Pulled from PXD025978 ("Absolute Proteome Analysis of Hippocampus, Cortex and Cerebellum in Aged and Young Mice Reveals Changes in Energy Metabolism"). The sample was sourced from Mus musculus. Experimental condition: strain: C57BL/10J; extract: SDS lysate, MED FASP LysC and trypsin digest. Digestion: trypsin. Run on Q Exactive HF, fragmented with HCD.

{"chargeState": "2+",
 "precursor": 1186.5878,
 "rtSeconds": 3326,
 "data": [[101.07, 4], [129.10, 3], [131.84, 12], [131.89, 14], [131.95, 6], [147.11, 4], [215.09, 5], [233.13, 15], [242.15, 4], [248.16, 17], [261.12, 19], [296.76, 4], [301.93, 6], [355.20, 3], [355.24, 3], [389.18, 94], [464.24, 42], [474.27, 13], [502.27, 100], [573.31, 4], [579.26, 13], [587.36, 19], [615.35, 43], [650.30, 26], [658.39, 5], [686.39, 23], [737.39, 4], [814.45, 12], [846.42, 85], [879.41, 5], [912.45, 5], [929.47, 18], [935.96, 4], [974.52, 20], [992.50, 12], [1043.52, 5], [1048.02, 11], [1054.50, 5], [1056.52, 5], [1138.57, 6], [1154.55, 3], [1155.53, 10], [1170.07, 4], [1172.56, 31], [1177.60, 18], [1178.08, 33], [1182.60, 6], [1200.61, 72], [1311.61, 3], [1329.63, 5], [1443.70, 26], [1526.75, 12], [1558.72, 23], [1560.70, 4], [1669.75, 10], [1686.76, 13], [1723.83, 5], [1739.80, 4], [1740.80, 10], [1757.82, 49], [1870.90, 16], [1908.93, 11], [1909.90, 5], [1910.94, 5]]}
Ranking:
1) PYQLIAQDNEPEKPVADSETK [almost certain]
Modifications: none; Molecular formula: C103H162N26O38; Theoretical neutral mass: 2371.1543 Da; Precursor mass error: +2.8 ppm; Matched intensity: 88%; Cleavages seen: 16 of 20; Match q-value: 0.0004; Residues the ladder does not order: P1-Y2, P11-E12, P14-V15, S18-E19
Labelled peaks: 147.11 [y_1] | 248.16 [y_2] | 464.24 [y_4] | 579.26 [y_5] | 650.30 [y_6] | 846.42 [y_8] | 974.52 [y_9] | 1200.61 [y_11] | 1443.70 [y_13] | 1558.72 [y_14] | 1757.82 [y_16] | 879.41 [y_16++] | 1870.90 [y_17] | 935.96 [y_17++] | 992.50 [y_18++] | 1056.52 [y_19++] | 261.12 [b_2] | 389.18 [b_3] | 502.27 [b_4] | 615.35 [b_5] | 686.39 [b_6] | 814.45 [b_7] | 929.47 [b_8] | 1043.52 [b_9] | 1172.56 [b_10] | 1526.75 [b_13] | 1908.93 [b_17] | 129.10 [y_1-H2O] | 1182.60 [y_11-H2O] | 1669.75 [y_15-NH3] | 1739.80 [y_16-H2O] | 1740.80 [y_16-NH3] | 1048.02 [y_19-NH3++] | 912.45 [b_8-NH3] | 1154.55 [b_10-H2O] | 1155.53 [b_10-NH3] | 1054.50 [b_19-NH3++] | 233.13 [a_2] | 474.27 [a_4] | 587.36 [a_5] | 658.39 [a_6] | 1178.08 [parent-NH3++] | 242.15 [internal QL] | 355.20 [internal PEK] | 101.07 [imm. Q]